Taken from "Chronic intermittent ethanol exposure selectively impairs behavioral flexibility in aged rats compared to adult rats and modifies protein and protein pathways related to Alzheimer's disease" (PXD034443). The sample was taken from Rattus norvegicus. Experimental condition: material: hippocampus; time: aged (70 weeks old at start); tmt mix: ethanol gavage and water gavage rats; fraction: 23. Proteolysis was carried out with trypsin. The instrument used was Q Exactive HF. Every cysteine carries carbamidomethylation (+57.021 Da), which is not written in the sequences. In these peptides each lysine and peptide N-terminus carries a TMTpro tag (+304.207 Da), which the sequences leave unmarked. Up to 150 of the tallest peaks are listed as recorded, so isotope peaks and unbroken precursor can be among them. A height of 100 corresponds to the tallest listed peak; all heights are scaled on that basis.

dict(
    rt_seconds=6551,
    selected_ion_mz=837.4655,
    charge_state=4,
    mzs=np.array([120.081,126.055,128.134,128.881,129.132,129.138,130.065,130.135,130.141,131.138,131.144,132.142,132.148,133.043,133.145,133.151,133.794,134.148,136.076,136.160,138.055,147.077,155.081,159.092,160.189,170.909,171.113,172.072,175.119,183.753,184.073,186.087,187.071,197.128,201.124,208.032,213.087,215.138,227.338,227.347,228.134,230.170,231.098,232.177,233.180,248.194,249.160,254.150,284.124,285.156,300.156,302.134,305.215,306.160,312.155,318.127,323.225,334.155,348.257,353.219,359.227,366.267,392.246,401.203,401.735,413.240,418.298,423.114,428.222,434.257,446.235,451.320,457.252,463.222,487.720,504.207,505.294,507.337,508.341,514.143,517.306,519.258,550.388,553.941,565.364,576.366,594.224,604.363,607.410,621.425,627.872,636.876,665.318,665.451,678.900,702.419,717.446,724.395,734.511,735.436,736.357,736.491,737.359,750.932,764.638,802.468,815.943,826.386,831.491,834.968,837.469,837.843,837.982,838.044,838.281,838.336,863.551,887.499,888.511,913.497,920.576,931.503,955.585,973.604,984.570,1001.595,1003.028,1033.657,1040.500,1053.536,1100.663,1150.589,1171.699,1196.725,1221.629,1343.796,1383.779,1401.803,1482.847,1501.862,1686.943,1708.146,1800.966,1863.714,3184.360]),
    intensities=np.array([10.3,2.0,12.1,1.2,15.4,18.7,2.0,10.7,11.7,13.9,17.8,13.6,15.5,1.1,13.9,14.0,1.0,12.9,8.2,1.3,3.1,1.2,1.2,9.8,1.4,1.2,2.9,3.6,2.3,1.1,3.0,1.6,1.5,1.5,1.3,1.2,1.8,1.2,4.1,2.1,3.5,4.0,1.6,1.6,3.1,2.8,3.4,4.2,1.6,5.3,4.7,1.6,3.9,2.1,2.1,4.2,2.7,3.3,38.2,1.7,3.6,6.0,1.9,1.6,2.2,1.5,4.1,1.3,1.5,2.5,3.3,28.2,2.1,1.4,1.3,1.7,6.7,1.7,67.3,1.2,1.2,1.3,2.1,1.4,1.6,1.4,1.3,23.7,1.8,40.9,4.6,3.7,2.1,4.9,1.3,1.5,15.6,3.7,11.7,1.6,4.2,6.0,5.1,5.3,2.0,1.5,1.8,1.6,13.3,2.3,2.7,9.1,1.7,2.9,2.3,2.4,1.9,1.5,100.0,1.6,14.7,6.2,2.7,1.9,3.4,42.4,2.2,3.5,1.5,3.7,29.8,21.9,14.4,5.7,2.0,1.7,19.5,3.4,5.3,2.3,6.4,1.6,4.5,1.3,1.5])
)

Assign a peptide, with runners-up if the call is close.
EAVLNGLVATEVWMWFYIGEIIGK
Probability: 90%
Alternative assignments: EAVLNGLVATEVWMWFYIGEILGK (5%)
Mass alone cannot separate the I and L versions.

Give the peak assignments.
120.081 imm. F | 128.134 tag reporter | 129.132 tag reporter | 129.138 tag reporter | 130.135 tag reporter | 130.141 tag reporter | 131.138 tag reporter | 131.144 tag reporter | 132.142 tag reporter | 132.148 tag reporter | 133.145 tag reporter | 133.151 tag reporter | 134.148 tag reporter | 136.076 imm. Y | 159.092 imm. W | 171.113 int. AV | 172.072 int. NG | 187.071 int. GE | 213.087 int. TE-H2O | 228.134 int. LN | 231.098 int. TE | 284.124 int. ATE-H2O | 285.156 int. LNG | 300.156 int. IGE | 302.134 int. ATE | 305.215 intact tag | 306.160 int. WF-CO | 318.127 int. WM | 334.155 int. WF | 401.203 int. VATE | 413.240 int. IGEI | 434.257 b1 | 451.320 y1 | 463.222 int. YIGE | 504.207 int. WMW | 505.294 b2 | 508.341 y2 | 576.366 a3 | 604.363 b3 | 621.425 y3 | 717.446 b4 | 734.511 y4 | 831.491 b5 | 837.469 p^4 | 863.551 y5 | 888.511 b6 | 920.576 y6 | 973.604 a7 | 984.570 b7-NH3 | 1001.595 b7 | 1033.657 y7 | 1100.663 b8 | 1171.699 b9 | 1196.725 y8 | 1343.796 y9 | 1383.779 b11-H2O | 1401.803 b11 | 1482.847 b12-H2O | 1686.943 b13 | 1800.966 b14-NH3

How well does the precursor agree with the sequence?
With a calculated m/z of 837.4656, the error comes to -0.1 ppm.

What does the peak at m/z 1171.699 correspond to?
Peak m/z 1171.699 -> b9: the first 9 residues (EAVLNGLVA), charge 1+.

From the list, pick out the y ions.
y1, y2, y3, y4, y5, y6, y7, y8 and y9.